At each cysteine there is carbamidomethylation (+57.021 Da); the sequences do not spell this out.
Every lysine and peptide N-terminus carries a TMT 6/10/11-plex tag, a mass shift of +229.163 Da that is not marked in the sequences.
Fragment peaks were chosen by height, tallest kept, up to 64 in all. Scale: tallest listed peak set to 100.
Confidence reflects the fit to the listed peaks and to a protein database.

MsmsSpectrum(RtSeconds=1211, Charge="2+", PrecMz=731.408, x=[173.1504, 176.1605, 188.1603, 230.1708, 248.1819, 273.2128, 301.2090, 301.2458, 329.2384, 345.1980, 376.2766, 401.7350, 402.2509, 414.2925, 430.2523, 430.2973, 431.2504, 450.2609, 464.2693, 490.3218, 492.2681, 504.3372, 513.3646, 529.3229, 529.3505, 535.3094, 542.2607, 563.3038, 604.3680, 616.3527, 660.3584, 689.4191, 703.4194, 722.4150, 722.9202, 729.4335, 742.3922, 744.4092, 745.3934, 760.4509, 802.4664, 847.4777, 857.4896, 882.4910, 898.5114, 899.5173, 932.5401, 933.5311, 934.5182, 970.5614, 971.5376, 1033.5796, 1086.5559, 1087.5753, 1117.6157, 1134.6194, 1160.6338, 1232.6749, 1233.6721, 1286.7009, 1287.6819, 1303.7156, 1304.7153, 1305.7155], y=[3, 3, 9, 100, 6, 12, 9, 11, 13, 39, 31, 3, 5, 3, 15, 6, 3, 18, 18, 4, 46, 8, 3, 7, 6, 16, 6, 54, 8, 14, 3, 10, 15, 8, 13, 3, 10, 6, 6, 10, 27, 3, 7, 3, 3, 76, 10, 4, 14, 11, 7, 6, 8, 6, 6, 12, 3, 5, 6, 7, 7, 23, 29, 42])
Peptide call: DFAPP[Oxidation]GQQK (prob. 90%)
PTMs: oxidation on P5
Elemental formula: C60[13C]8H106N14[15N]2O19
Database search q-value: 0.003
Protein's organism: Homo sapiens
Matched peaks: 230.1708 [whole tag] | 345.1980 [b1+] | 376.2766 [y1+] | 401.7350 [y5++] | 450.2609 [y6++] | 464.2693 [a2+] | 492.2681 [b2+] | 504.3372 [y2+] | 535.3094 [a3+] | 563.3038 [b3+] | 660.3584 [b4+] | 689.4191 [y4+] | 722.4150 [p-H2O++] | 722.9202 [p-H2O++ M+1] | 802.4664 [y5+] | 882.4910 [y6-NH3+] | 899.5173 [y6+] | 970.5614 [y7+] | 1086.5559 [b8+] | 1117.6157 [y8+]

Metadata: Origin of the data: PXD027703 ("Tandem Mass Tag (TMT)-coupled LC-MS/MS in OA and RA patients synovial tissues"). Sampled organism(s): Homo sapiens. The sample: run type: fraction series; material: synovial tissue; mixed groups: rheumatoid arthritis pools and osteoarthritis pools; extract: high pH reversed-phase peptide fraction. Enzymatic digestion was performed using trypsin. Acquired on Q Exactive with HCD.